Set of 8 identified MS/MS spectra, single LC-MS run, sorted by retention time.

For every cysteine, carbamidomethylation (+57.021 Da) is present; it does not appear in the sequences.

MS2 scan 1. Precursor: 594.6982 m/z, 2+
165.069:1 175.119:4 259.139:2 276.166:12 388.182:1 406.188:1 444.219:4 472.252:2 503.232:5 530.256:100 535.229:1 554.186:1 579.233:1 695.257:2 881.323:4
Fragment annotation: 175.12 y1; 406.19 y3; 535.23 y4; 695.26 y5; 881.32 y7
First choice: M(+15.99)CGECEACR (high)

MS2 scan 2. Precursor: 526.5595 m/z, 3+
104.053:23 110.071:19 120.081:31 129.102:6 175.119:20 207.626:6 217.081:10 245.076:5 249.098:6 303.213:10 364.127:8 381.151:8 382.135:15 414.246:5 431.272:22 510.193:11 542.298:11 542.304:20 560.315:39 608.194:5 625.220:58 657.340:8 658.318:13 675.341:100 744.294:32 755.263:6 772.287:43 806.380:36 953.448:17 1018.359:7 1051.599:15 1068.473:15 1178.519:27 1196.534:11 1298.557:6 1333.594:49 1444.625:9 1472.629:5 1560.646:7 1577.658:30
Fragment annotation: 175.12 y1; 303.21 y2; 431.27 y3; 560.32 y4; 675.34 y5; 806.38 y6; 953.45 y7; 1068.47 y8; 1196.53 y9; 1333.59 y10; 245.08 b2; 382.14 b3; 510.19 b4; 625.22 b5; 772.29 b6; 1018.36 b8; 414.25 y3-NH3; 207.63 y3-NH3++; 542.30 y4-H2O; 658.32 y5-NH3; 1178.52 y9-H2O; 1444.63 y11-H2O; 364.13 b3-H2O; 608.19 b5-NH3; 755.26 b6-NH3; 217.08 a2; 744.29 a6; 1577.66 prec; 381.15 internal HQD; 104.05 imm M; 110.07 imm H; 120.08 imm F
First choice: DEHQDFMDEQKR (very high)

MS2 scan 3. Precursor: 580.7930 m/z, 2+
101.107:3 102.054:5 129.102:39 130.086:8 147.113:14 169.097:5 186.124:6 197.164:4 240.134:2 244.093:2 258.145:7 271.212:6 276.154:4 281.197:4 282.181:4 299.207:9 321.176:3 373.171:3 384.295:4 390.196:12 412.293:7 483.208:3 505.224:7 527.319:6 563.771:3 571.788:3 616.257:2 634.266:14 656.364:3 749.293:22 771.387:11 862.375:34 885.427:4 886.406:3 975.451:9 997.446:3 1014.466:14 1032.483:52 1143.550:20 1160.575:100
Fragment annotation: 147.11 y1; 276.15 y2; 390.20 y3; 505.22 y4; 634.27 y5; 749.29 y6; 862.38 y7; 975.45 y8; 1032.48 y9; 186.12 b2; 299.21 b3; 412.29 b4; 527.32 b5; 656.36 b6; 771.39 b7; 885.43 b8; 1014.47 b9; 129.10 y1-H2O; 130.09 y1-NH3; 258.15 y2-H2O; 373.17 y3-NH3; 616.26 y5-H2O; 169.10 b2-NH3; 281.20 b3-H2O; 282.18 b3-NH3; 997.45 b9-NH3; 101.11 a1; 271.21 a3; 384.30 a4; 571.79 prec-H2O++; 1160.58 prec; 244.09 internal NE; 102.05 imm E
First choice: KGILDEDNEK (very high)

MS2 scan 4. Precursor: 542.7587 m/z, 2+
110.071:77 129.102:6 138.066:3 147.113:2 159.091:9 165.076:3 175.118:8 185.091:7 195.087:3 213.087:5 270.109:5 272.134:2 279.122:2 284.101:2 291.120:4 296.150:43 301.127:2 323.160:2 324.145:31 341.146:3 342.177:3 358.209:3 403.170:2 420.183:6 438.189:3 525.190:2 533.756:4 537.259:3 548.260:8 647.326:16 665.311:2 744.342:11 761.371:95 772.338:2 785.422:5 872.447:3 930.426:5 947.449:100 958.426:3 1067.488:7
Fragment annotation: 175.12 y1; 548.26 y4; 647.33 y5; 761.37 y6; 947.45 y7; 324.15 b2; 438.19 b3; 537.26 b4; 665.31 b5; 272.13 y2-NH3; 403.17 y3-NH3; 744.34 y6-NH3; 930.43 y7-NH3; 296.15 a2; 533.76 prec-H2O++; 301.13 internal WN; 342.18 internal NVQ; 110.07 imm H; 159.09 imm W
First choice: HWNVQMNR (very high)

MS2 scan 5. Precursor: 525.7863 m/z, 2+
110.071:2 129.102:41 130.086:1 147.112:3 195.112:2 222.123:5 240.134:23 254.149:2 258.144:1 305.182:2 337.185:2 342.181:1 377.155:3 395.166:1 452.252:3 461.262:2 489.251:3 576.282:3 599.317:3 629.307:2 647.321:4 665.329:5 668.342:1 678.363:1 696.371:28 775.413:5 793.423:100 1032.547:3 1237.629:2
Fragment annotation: 147.11 y1; 305.18 y3; 696.37 y6; 793.42 y7; 461.26 y8++; 258.14 b2; 452.25 b4; 599.32 b5; 129.10 y1-H2O; 130.09 y1-NH3; 678.36 y6-H2O; 775.41 y7-H2O; 240.13 b2-H2O; 337.19 b3-H2O; 195.11 internal PP; 342.18 internal PPF; 489.25 internal PPFF; 576.28 internal PPFFS; 647.32 internal PPFFSA
First choice: EKPPFFSAK (very high)

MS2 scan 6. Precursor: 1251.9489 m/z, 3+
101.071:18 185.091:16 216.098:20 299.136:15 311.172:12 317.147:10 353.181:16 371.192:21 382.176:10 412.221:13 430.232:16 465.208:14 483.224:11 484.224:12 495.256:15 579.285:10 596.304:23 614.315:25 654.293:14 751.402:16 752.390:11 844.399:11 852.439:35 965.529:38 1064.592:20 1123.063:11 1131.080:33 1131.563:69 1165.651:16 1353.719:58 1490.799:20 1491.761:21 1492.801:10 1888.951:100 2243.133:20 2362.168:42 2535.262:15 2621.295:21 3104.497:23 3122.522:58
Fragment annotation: 751.40 y7; 852.44 y8; 965.53 y9; 1064.59 y10; 1165.65 y11; 1353.72 y13; 1490.80 y14; 1888.95 y18; 1131.08 y22++; 2362.17 y23; 2621.30 y26; 3122.52 y31; 430.23 b4; 3104.50 b31; 2243.13 y22-H2O; 311.17 b3-H2O; 412.22 b4-H2O; 614.32 b6-H2O; 185.09 internal PS; 216.10 internal SQ; 299.14 internal SQT-H2O; 317.15 internal SQT; 371.19 internal TPTA; 101.07 imm Q
First choice: LSQTTTPTATMSTATPSSTPETAHTSTVLTTTATTTR (high)

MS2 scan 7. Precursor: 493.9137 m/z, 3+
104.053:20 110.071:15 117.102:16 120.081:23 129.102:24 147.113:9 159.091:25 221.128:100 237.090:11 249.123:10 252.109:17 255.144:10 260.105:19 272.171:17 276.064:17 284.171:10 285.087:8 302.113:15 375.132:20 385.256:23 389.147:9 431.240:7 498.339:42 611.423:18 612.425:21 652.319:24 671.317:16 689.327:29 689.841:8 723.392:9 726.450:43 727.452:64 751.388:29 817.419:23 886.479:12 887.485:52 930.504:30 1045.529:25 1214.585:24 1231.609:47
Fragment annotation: 147.11 y1; 284.17 y2; 431.24 y3; 689.33 y5; 817.42 y6; 930.50 y7; 1045.53 y8; 1231.61 y9; 689.84 y10++; 249.12 b2; 129.10 y1-H2O; 671.32 y5-H2O; 1214.59 y9-NH3; 221.13 a2; 302.11 internal WD; 110.07 imm H; 120.08 imm F; 159.09 imm W
First choice: TFWDLKEEFHK (very high)

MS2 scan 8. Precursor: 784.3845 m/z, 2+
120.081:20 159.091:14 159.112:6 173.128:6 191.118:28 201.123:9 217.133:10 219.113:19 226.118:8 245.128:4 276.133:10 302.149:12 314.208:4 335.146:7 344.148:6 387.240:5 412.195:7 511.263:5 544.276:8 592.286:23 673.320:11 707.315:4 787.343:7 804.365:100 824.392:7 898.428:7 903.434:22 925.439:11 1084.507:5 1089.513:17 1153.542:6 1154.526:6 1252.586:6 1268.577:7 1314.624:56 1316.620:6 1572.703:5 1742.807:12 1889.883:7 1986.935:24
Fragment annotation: 824.39 y7; 925.44 y8; 1153.54 y10; 1268.58 y11; 511.26 y9-NH3++; 159.11 a2
First choice: SVLDDLTSCTTSLR (high)
Apparently also in the isolation window: AFGSPFGLEEPQWVPDKECR (3+, m/z 783.70): 219.11 b2; 276.13 b3; 592.29 y4; 707.32 y5; 804.37 y6; 903.43 y7; 1089.51 y8; 1314.62 y10; 1572.70 y12; 1742.81 y14; 1889.88 y15; 1986.94 y16

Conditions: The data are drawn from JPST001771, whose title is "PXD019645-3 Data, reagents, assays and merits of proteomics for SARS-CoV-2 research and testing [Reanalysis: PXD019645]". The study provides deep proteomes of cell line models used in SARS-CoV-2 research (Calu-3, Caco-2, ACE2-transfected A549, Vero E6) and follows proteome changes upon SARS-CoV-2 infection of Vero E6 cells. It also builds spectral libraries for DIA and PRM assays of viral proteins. Conditions of this sample: material: cells. The peptides result from digestion with trypsin. The instrument was Orbitrap Fusion Lumos.